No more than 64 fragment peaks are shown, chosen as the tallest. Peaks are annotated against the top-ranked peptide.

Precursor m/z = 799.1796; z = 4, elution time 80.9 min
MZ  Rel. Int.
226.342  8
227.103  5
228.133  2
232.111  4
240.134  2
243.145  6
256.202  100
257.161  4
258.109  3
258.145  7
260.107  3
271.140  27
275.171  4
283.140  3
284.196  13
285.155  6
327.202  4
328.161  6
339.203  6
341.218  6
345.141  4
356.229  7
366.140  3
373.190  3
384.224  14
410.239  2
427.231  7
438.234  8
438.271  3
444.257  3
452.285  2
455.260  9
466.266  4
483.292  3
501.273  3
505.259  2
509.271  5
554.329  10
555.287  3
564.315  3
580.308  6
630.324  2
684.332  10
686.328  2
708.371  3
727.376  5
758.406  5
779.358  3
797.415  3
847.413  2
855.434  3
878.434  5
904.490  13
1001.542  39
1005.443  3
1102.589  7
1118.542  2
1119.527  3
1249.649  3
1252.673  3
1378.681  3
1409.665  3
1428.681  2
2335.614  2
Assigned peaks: 275.171 y2+, 438.234 y3+, 509.271 y4+, 580.308 y5+, 708.371 y6+, 904.490 y8+, 1001.542 y9+, 501.273 y9++, 1102.589 y10+, 1249.649 y11+, 284.196 b2+, 341.218 b3+, 455.260 b4+, 554.329 b5+, 257.161 y2-H2O+, 258.145 y2-NH3+, 256.202 a2+, 228.133 internal VQ, 232.111 internal VC[Carbamidomethyl]-CO, 260.107 internal VC[Carbamidomethyl], 271.140 internal GNV, 285.155 internal LGN, 327.202 internal NVL, 373.190 internal LVC[Carbamidomethyl], 384.224 internal LGNV, 564.315 internal PPVQAA, 630.324 internal PVQAAY
Candidate: [Carbamidomethyl]-LLGNVLVC[Carbamidomethyl]VLAHHFGKEFTPPVQAAYQK (favoured, 70%)

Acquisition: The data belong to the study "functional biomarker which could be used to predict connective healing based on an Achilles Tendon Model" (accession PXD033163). Taxon: Homo sapiens. The proteins had been digested by trypsin. Fragmented using HCD.